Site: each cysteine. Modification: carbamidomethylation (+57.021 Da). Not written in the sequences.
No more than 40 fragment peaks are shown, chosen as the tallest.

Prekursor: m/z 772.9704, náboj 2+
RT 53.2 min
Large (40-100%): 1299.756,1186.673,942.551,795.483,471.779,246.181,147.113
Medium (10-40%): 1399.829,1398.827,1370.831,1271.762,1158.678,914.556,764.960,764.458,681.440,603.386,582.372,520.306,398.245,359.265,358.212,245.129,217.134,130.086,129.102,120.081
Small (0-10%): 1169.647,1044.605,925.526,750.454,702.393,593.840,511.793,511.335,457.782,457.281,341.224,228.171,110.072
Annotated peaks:
- y1+, 147.113
- y2+, 246.181
- y3+, 359.265
- y5+, 603.386
- y6+, 750.454
- b4+, 511.335
- b5+, 582.372
- b6+, 681.440
- b6++, 341.224
- b7+, 795.483
- b7++, 398.245
- b8+, 942.551
- b8++, 471.779
- b9++, 520.306
- b10+, 1186.673
- b10++, 593.840
- b11+, 1299.756
- b12+, 1398.827
- y1-H2O+, 129.102
- y1-NH3+, 130.086
- y2-H2O+, 228.171
- b8-NH3+, 925.526
- b9-NH3++, 511.793
- b10-NH3+, 1169.647
- a8+, 914.556
- a10+, 1158.678
- a11+, 1271.762
- a12+, 1370.831
- prec-NH3++, 764.458
- internal-FP-CO, 217.134
- internal-FP, 245.129
- internal-PFL, 358.212
- internal-PFLV, 457.281
- imm. F, 120.081
- prec-NH3++ 13C, 764.960
- b12+ 13C, 1399.829
Proposed peptide: RILQAVNFPFLVK
Certainty: 0.99
Elemental formula: C75H121N19O16
Calculated monoisotopic mass: 1543.9239 Da
Bonds covered: 9 of 12
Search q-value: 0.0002
Protein: cAMP-dependent protein kinase catalytic subunit alpha (PRKACA, P17612)
Location: 94-106
Species: Homo sapiens
Precursor neutral mass: 1543.926 Da
Stretches of unproven order: R1-Q4

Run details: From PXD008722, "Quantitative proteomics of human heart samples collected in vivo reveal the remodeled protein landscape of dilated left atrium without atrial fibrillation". The sample was taken from Homo sapiens. Conditions of this sample: material: right atrium biopsy; clinical group: mitral valve regurgitation; fraction: 7. The peptides come from proteins digested with trypsin. For these measurements the instrument was Q Exactive and fragmentation was done by HCD.